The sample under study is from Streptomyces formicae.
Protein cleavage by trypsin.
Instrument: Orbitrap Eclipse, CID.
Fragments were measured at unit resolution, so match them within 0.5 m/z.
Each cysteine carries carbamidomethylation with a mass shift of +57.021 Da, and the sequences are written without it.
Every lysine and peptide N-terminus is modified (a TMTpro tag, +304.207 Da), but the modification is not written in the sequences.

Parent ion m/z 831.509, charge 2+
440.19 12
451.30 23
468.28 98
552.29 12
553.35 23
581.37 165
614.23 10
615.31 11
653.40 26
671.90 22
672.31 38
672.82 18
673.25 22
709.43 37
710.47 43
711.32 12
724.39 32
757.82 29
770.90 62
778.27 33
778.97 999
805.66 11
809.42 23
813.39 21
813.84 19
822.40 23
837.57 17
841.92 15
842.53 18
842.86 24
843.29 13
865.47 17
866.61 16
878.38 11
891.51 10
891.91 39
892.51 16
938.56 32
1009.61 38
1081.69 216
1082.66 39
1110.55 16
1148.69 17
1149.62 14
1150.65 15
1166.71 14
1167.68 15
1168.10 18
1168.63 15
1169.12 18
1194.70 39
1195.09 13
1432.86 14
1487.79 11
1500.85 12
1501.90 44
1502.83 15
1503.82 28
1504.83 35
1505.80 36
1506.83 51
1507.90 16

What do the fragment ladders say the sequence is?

Precursor record: m/z 831.509 | charge 2+ | neutral mass 1661.003 Da.

y ladder, read from the C-terminal end, beginning with water plus a proton (19.018):
y1 451.30: +432.28 = K(+304.21)
y3 653.40: +202.10 = a mass that would fit A + M, or D + S, or T + T
y4 724.39: +70.99 = A
y(n) 1081.69: +357.30 = a gap that this step does not resolve
y(n) 1194.70: +113.01 = L/I
What is left from the last y ion to MH+: 467.31 = Y with the terminal +304.21

We read the b series from the N-terminus, starting from a proton (1.007):
b1 468.28: +467.27 = Y with the terminal +304.21
b2 581.37: +113.09 = L/I
b(n) 938.56: +357.19 = a gap that this step does not resolve
b(n) 1009.61: +71.05 = A
From: last b ion; to: whole peptide (MH+ - H2O); difference: 634.39 = a gap that this step does not resolve

The steps fix YL[357.19 Da]A[202.10 Da]K, where a mass stands for residues that they leave open. Read L as L or I.

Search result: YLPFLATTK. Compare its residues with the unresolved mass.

- PFL: calculated 357.205, observed 357.19
- TT: calculated 202.095, observed 202.10
Peptide mass: 1661.005 Da (calculated).

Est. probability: 0.99
Peaks accounted for: 451.30 = y(1) | 468.28 = b(1) | 553.35 = a(2) | 581.37 = b(2) | 653.40 = y(3) | 724.39 = y(4) | 938.56 = b(5) | 1009.61 = b(6) | 1081.69 = y(7) | 1194.70 = y(8)